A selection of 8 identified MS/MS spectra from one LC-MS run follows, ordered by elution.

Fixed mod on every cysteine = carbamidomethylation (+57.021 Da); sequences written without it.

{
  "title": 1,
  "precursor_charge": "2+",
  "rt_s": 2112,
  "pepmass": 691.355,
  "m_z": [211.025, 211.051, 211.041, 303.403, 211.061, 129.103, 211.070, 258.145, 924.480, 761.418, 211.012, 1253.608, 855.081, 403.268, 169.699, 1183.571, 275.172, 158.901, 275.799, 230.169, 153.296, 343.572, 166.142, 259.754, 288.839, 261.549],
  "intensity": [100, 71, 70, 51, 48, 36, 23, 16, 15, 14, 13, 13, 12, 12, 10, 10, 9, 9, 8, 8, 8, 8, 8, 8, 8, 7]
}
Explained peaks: y2 (275.172), y3 (403.268), y7 (761.418), y8 (924.480), y11 (1253.608), y1-H2O (129.103), y2-NH3 (258.145)
Candidate: KAEEYATADKQK
Confidence: 90%
Formula: C59H96N16O22
Bond coverage: 5 of 11
Precursor neutral mass: 1380.695 Da

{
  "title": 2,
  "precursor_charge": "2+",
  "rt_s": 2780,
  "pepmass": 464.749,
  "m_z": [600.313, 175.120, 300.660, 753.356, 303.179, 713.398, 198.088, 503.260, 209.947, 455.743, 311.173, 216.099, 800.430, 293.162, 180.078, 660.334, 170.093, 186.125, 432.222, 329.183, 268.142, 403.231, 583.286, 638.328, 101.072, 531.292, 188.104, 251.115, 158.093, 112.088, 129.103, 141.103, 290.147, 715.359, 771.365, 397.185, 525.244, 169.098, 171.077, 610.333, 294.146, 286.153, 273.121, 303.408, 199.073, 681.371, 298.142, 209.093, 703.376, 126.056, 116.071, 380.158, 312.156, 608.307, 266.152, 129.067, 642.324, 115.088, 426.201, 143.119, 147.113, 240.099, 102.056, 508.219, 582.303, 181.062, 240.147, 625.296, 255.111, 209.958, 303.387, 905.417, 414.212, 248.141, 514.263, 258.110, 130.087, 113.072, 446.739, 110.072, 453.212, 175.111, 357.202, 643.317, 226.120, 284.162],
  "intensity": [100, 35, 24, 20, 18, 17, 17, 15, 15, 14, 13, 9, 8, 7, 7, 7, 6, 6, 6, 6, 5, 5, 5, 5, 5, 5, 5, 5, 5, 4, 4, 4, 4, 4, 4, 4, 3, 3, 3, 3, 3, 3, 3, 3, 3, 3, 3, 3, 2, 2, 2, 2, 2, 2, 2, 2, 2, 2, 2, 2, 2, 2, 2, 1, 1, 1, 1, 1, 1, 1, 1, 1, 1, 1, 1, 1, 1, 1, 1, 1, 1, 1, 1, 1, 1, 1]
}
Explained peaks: y1 (175.120), y2 (303.179), y3 (432.222), y4 (503.260), y5 (600.313), y5²⁺ (300.660), y6 (713.398), y6²⁺ (357.202), y7 (800.430), b2 (216.099), b3 (329.183), y1-NH3 (158.093), y2-NH3 (286.153), y3-H2O (414.212), y5-H2O (582.303), y5-NH3 (583.286), b2-H2O (198.088), b2-NH3 (199.073), b3-H2O (311.173), b3-NH3 (312.156), b6-H2O (608.307), a1 (101.072), a2 (188.104), precursor-H2O²⁺ (455.743), internal PA-CO (141.103), internal PA (169.098), internal EQ-H2O (240.099), internal EQ (258.110), internal PAE (298.142), internal PAEQ (426.201), imm. E (102.056), imm. R-NH3 (112.088)
Candidate: QSLPAEQR
Confidence: 99%
Formula: C38H65N13O14
Bond coverage: 7 of 7
Precursor neutral mass: 927.483 Da

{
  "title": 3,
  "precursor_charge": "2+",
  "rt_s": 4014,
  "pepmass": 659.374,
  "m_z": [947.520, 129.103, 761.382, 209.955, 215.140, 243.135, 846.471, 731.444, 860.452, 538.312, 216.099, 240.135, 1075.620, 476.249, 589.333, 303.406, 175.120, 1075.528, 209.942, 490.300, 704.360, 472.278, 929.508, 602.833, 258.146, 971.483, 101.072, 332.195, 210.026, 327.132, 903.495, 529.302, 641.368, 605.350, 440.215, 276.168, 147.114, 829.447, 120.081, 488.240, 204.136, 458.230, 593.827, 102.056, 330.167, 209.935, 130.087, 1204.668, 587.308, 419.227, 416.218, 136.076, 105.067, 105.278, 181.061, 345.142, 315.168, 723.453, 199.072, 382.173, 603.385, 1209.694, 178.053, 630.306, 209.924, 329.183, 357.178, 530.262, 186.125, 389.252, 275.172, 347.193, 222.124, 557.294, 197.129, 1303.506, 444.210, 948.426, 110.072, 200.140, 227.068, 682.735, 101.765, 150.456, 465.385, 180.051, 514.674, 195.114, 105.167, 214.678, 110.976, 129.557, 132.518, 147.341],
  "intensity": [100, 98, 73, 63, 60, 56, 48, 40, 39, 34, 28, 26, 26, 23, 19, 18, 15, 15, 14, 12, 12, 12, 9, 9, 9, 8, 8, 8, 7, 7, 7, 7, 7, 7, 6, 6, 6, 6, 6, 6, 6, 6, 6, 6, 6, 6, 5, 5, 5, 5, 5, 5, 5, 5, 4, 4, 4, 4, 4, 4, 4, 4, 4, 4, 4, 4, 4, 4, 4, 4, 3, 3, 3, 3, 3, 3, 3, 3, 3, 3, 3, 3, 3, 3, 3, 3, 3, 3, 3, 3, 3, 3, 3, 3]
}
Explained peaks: y1 (175.120), y2 (276.168), y3 (389.252), y4 (490.300), y5 (603.385), y7 (731.444), y8 (846.471), y9 (947.520), y10 (1075.620), y10²⁺ (538.312), y11 (1204.668), y11²⁺ (602.833), b2 (243.135), b4 (472.278), b5 (587.308), y8-NH3 (829.447), y10-H2O²⁺ (529.302), y11-H2O²⁺ (593.827), a2 (215.140), internal TDAG (345.142), internal DAGL (357.178), internal KTDA (416.218), imm. E (102.056)
Candidate: IEKTDAGLTITR
Confidence: 99%
Formula: C56H100N16O20
Bond coverage: 10 of 11
Precursor neutral mass: 1316.733 Da

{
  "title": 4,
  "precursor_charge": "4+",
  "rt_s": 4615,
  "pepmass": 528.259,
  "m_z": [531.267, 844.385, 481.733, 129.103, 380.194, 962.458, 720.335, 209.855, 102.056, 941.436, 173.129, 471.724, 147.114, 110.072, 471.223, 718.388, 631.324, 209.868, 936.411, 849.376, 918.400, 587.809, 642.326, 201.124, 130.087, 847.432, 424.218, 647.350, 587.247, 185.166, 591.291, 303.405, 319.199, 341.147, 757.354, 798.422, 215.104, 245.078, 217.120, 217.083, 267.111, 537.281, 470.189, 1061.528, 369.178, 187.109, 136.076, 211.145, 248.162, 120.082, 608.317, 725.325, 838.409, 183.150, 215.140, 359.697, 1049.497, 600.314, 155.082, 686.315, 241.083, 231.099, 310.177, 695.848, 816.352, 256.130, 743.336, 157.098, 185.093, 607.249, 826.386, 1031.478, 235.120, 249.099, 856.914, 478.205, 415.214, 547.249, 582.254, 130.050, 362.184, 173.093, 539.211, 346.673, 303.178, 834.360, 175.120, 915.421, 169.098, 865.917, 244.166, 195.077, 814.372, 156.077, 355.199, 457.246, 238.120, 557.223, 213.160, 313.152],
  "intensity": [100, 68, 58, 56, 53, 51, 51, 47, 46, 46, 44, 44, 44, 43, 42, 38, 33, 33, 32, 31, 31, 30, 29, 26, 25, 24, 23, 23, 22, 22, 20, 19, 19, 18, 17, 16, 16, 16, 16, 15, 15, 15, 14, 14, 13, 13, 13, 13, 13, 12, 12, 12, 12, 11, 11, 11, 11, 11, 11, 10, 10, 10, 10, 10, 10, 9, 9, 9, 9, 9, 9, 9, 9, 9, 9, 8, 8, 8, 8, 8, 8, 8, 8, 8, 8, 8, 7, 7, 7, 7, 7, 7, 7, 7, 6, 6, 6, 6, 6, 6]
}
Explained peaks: y1 (147.114), y2 (248.162), y3 (319.199), y6 (647.350), y7 (718.388), y7²⁺ (359.697), y8 (847.432), y8²⁺ (424.218), y9 (962.458), y9²⁺ (481.733), y10 (1061.528), y10²⁺ (531.267), y11²⁺ (587.809), y12²⁺ (631.324), y13²⁺ (695.848), y17²⁺ (865.917), b3 (380.194), b6 (591.291), b7 (720.335), b8 (849.376), b9 (936.411), b10 (1049.497), y1-H2O (129.103), y1-NH3 (130.087), y8-H2O²⁺ (415.214), y17-H2O²⁺ (856.914), b3-H2O (362.184), b9-H2O (918.400), b10-H2O (1031.478), a2 (215.140), internal PG (155.082), internal AT (173.093), internal SL-CO (173.129), internal LV-CO (185.166), internal VD-CO (187.109), internal SL (201.124), internal LV (213.160), internal VD (215.104), internal ES (217.083), internal HP (235.120), internal DE (245.078), internal EH-H2O (249.099), internal EH (267.111), internal PGGE (341.147), internal PGGEE (470.189), internal PGGEES (557.223), imm. E (102.056), imm. H (110.072)
Candidate: LEHPGGEESLVDEAGRDATK
Confidence: 99%
Formula: C87H140N26O35
Bond coverage: 13 of 19
Precursor neutral mass: 2109.007 Da

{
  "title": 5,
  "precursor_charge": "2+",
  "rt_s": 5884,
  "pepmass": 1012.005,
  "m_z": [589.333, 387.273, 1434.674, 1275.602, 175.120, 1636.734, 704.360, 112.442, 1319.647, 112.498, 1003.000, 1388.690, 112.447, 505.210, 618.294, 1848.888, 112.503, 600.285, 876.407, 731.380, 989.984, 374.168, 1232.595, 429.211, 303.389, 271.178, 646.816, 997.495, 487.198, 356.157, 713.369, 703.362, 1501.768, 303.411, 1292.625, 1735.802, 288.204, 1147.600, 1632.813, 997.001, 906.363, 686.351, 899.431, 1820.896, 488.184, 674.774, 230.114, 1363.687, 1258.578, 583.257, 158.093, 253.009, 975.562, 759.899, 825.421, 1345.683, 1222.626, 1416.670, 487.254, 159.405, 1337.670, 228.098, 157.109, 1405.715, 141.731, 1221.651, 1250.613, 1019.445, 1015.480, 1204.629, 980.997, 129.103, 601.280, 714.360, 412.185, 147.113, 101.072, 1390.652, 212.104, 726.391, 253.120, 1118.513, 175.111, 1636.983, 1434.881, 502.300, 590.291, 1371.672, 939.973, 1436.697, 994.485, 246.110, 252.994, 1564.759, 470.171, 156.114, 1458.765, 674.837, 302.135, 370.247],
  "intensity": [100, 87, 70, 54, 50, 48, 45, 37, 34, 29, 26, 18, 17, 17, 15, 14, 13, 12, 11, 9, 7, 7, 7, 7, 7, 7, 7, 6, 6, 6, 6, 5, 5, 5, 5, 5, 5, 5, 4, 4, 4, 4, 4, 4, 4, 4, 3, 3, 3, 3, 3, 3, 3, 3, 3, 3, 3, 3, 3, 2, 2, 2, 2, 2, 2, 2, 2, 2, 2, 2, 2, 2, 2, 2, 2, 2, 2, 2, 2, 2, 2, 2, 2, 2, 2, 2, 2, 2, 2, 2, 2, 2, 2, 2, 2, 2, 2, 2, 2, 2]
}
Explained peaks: y1 (175.120), y2 (288.204), y3 (387.273), y4 (502.300), y5 (589.333), y6 (704.360), y8 (876.407), y11 (1292.625), y11²⁺ (646.816), y12 (1405.715), y12²⁺ (703.362), y13²⁺ (759.899), y14²⁺ (825.421), y16²⁺ (939.973), b3 (246.110), b4 (374.168), b5 (505.210), b6 (618.294), b7 (731.380), b10 (1147.600), b11 (1204.629), b12 (1319.647), b13 (1434.674), b15 (1636.734), b16 (1735.802), b17 (1848.888), y1-H2O (157.109), y1-NH3 (158.093), y2-NH3 (271.178), y3-NH3 (370.247), y6-H2O (686.351), y9-NH3 (1015.480), y11-NH3 (1275.602), y12-NH3 (1388.690), y13-NH3 (1501.768), y14-NH3 (1632.813), b3-H2O (228.098), b4-H2O (356.157), b5-H2O (487.198), b5-NH3 (488.184), b6-H2O (600.285), b7-H2O (713.369), b13-H2O (1416.670), a17 (1820.896), precursor-H2O²⁺ (1003.000), internal TQ-H2O (212.104), internal TQ (230.114), internal SDV (302.135), imm. Q (101.072)
Candidate: SGTQMILPYRGDDSDVIR
Confidence: 99%
Formula: C85H139N25O30S
Bond coverage: 14 of 17
Precursor neutral mass: 2021.995 Da

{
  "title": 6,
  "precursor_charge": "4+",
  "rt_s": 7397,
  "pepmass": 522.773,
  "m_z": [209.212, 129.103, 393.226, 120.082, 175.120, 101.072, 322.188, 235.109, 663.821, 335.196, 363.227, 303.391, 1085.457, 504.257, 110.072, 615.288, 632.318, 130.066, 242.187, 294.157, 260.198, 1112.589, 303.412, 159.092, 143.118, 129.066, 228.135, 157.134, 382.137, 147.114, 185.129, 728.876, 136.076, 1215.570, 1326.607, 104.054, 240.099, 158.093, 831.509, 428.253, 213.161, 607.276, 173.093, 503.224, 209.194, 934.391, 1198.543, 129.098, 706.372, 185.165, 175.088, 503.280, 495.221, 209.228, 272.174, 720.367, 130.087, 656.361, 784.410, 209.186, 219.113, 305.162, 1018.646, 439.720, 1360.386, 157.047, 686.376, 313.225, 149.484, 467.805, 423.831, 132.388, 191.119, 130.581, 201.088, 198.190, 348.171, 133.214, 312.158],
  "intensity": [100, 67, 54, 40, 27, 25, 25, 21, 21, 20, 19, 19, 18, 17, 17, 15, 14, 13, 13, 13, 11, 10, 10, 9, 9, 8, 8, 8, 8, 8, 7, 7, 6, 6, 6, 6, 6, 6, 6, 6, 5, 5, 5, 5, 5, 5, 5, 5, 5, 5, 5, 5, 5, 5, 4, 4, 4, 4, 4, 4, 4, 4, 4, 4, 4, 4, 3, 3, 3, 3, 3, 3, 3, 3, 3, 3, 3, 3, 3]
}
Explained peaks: y1 (175.120), y2 (322.188), y3 (393.226), b2 (242.187), b3 (313.225), b4 (428.253), b11²⁺ (663.821), b12²⁺ (720.367), y1-NH3 (158.093), y2-NH3 (305.162), y4-NH3 (504.257), y5-NH3 (632.318), internal HED (382.137), internal LHED (495.221), imm. Q (101.072), imm. H (110.072), imm. F (120.082)
Candidate: IKADFEQLHEDLQQAFR
Confidence: 99%
Formula: C93H142N26O29
Bond coverage: 8 of 16
Precursor neutral mass: 2087.063 Da

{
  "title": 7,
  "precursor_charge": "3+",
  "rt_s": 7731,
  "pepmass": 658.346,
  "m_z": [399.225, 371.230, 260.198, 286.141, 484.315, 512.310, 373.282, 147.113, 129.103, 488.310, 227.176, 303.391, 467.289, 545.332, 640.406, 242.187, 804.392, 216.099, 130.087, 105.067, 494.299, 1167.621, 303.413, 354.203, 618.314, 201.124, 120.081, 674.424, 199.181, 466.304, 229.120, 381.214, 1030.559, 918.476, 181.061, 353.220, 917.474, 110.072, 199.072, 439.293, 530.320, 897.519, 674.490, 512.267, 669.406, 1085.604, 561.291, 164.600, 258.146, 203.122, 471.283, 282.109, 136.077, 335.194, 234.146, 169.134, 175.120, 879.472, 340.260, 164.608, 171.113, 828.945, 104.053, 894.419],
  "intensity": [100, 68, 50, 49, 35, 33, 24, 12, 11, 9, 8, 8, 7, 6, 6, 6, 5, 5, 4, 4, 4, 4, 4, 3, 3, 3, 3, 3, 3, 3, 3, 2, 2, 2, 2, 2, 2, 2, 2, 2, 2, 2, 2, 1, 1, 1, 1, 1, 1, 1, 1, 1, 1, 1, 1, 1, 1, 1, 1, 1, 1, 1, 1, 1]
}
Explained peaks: y1 (147.113), y2 (234.146), y3 (335.194), y5 (561.291), y6 (618.314), y7 (804.392), y8 (917.474), y9 (1030.559), y10 (1167.621), y14²⁺ (828.945), y15²⁺ (879.472), b2 (216.099), y1-H2O (129.103), y1-NH3 (130.087), b2-NH3 (199.072), imm. H (110.072), imm. F (120.081), y8 13C (918.476)
Candidate: SQTTQFIHLIWGPETSK
Confidence: 90%
Formula: C90H137N23O27
Bond coverage: 11 of 16
Precursor neutral mass: 1972.016 Da

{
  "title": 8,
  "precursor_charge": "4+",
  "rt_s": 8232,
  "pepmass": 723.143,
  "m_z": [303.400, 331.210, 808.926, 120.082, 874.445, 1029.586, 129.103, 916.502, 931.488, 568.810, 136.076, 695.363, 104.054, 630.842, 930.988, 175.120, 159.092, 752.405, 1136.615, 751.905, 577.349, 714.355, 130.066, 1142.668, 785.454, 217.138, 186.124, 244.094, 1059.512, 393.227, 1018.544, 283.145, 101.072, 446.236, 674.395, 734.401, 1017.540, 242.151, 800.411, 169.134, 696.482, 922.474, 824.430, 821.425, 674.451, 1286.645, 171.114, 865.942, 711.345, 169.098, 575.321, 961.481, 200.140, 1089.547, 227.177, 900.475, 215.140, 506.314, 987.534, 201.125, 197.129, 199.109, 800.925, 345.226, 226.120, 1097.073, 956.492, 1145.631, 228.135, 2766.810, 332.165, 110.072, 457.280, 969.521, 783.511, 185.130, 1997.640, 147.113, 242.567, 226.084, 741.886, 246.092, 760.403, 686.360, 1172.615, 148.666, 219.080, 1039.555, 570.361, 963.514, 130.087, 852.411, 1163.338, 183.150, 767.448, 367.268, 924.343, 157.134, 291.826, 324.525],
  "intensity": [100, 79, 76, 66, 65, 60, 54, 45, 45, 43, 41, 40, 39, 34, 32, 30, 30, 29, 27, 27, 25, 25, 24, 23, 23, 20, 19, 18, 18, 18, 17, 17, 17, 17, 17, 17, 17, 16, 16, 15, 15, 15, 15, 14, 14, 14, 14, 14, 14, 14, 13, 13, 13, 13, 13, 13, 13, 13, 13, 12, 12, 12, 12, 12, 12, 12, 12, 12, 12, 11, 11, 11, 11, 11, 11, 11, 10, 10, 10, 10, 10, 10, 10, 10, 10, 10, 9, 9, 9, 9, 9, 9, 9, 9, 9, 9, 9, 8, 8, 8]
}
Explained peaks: y1 (175.120), y3 (331.210), y4 (446.236), y7 (821.425), y9 (1017.540), y11²⁺ (630.842), y12²⁺ (695.363), y13²⁺ (751.905), y14²⁺ (808.926), y15²⁺ (874.445), y16²⁺ (930.988), y17²⁺ (987.534), b4 (457.280), b5 (570.361), b7 (785.454), b7²⁺ (393.227), b8 (916.502), b9 (1029.586), b10 (1142.668), y12-H2O²⁺ (686.360), y14-NH3²⁺ (800.411), y15-NH3²⁺ (865.942), y16-NH3²⁺ (922.474), b2-NH3 (199.109), b7-H2O (767.448), internal PV-CO (169.134), internal PV (197.129), internal NL-CO (200.140), internal SM (219.080), internal LL (227.177), internal NL (228.135), internal IQ (242.151), internal MN (246.092), internal SML (332.165), imm. Q (101.072), imm. M (104.054), imm. F (120.082), y13²⁺ 13C (752.405), y16²⁺ 13C (931.488), y9 13C (1018.544)
Candidate: SKIQLQSMLLMNLESRPVVFEDVGR
Confidence: 98%
Formula: C126H213N35O38S2
Bond coverage: 15 of 24
Precursor neutral mass: 2888.543 Da

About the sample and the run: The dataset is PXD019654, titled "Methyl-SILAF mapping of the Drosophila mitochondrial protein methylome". The origin of the sample is Drosophila melanogaster. The peptides result from digestion with trypsin. Tandem mass spectra were obtained by HCD.